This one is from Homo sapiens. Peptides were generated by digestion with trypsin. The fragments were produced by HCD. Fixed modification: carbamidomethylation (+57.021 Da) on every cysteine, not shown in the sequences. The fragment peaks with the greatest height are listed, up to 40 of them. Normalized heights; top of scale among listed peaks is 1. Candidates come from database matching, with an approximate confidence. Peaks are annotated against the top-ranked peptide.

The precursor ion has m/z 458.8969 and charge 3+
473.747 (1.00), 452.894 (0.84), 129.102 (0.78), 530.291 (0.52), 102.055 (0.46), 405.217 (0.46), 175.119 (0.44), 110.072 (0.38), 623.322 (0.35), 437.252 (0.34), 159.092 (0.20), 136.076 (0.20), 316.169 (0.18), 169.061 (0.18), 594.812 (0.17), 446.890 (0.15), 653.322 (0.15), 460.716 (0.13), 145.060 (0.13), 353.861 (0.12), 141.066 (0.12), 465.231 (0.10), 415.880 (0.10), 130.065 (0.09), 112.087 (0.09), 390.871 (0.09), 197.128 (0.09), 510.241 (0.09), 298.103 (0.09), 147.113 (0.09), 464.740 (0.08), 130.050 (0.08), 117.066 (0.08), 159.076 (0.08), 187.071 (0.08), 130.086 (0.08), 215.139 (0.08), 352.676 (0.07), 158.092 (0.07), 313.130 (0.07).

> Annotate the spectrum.
a1 at 102.055, Imm-H at 110.072, Imm-R-17 at 112.087, Imm-Y at 136.076, y1-17 at 158.092, a2 at 159.076, b2-18 at 169.061, y1 at 175.119, b2 at 187.071, b3-18 at 298.103, b6-18^2 at 352.676, y8^3 at 353.861, y6^2 at 405.217, y10^3 at 415.880, y3 at 437.252, precursor-18^3 at 452.894, b8-18^2 at 460.716, y7-18^2 at 464.740, y7-17^2 at 465.231, y7^2 at 473.747, internal HRTD at 510.241, y8^2 at 530.291, y9^2 at 594.812, y10^2 at 623.322, y5 at 653.322

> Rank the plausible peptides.
EGELHRTDYVR
Reliability: almost certain, 99%